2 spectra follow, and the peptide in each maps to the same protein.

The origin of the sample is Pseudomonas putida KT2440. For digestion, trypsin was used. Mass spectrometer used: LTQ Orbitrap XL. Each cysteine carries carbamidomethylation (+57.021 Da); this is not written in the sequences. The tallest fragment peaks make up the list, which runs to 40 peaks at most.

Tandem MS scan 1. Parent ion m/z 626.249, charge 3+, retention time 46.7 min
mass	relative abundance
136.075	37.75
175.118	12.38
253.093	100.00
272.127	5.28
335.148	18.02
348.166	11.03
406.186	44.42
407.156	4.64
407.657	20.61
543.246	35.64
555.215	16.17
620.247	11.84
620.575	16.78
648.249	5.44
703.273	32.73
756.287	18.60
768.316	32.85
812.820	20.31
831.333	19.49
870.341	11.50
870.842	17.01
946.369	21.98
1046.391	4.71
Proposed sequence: HDLSEGEYDQCHACR (prob. 99%)
Assignments: y1 (175.118) | y2 (335.148) | y3 (406.186) | y4 (543.246) | y4++ (272.127) | y5 (703.273) | y6 (831.333) | y7 (946.369) | y8++ (555.215) | y10++ (648.249) | y12++ (756.287) | y13++ (812.820) | y14++ (870.341) | b2 (253.093) | b7 (768.316) | b9 (1046.391) | y6-NH3++ (407.657) | b3-H2O (348.166) | precursor-H2O+++ (620.247) | precursor-NH3+++ (620.575) | internal-YDQ (407.156) | Y immonium (136.075) | y14++ isotope (870.842)

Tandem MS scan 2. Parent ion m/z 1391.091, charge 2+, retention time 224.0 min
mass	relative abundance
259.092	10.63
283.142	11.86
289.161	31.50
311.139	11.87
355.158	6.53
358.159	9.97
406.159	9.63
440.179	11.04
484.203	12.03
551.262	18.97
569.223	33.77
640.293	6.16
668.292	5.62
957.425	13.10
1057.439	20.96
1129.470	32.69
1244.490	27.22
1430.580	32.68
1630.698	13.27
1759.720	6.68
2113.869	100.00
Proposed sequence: YFEEVPQEESLWDGDCFVFDNR (prob. 99%)
Assignments: y2 (289.161) | y4 (551.262) | y7 (957.425) | y9 (1129.470) | y10 (1244.490) | y11 (1430.580) | y13 (1630.698) | y14 (1759.720) | y17 (2113.869) | y17++ (1057.439) | b2 (311.139) | b3 (440.179) | b4 (569.223) | b5 (668.292) | a2 (283.142) | a5 (640.293) | internal-EE (259.092) | internal-PQE (355.158) | internal-EEV (358.159) | internal-FEE (406.159) | internal-PQEE (484.203)

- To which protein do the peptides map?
  tRNA uridine(34) hydroxylase (trhO, Q88M17).

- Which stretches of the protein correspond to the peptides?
  YFEEVPQEESLWDGDCFVFDNR (209-230), HDLSEGEYDQCHACR (235-249).

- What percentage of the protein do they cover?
  37 of the 310 residues, or 12%.